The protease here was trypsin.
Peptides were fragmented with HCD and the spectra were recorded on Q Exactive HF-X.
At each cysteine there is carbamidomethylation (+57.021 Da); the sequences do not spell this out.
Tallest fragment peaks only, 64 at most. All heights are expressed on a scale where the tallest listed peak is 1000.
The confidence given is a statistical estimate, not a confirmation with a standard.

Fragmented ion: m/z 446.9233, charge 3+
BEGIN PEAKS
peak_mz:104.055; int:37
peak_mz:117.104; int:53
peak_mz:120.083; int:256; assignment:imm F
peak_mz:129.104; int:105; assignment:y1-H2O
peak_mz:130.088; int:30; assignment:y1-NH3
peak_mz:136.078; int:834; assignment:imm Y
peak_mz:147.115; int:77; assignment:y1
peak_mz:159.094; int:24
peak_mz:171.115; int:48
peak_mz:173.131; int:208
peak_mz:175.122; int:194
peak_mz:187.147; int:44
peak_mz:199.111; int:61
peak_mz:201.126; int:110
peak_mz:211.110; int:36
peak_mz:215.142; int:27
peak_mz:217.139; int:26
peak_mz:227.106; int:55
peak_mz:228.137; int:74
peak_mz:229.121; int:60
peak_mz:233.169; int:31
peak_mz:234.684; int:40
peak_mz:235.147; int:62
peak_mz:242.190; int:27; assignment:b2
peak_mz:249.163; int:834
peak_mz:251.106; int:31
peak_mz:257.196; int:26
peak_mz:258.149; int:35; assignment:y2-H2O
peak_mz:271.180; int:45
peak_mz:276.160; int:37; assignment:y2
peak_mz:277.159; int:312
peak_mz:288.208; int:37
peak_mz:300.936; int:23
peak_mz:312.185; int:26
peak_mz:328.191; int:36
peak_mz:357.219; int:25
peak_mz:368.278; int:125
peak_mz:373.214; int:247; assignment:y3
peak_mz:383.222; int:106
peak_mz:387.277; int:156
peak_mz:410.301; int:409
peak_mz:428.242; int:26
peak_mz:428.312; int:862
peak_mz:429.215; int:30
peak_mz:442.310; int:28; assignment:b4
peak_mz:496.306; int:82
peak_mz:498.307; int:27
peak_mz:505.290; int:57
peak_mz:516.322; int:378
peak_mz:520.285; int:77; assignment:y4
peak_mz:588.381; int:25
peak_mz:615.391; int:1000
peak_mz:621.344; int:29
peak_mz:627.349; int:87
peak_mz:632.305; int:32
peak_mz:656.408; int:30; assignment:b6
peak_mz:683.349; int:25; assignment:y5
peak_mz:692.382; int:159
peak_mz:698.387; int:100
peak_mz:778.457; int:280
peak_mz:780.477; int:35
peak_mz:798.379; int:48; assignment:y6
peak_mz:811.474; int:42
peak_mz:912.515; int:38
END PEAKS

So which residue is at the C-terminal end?
Lysine, i.e. K.

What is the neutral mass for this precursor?
Neutral mass: 1337.748 Da; formula: (m/z − 1.00728) × 3.

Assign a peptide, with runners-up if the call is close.
LKTVVDYFPEK
Chance of being right: 99%
Other contenders: none
Probable co-eluting peptide: LYVEVIR [z=2] - y1 175.122, b2 277.159, y2 288.208, y3 387.277, y4 516.322, y5 615.391, y6 778.457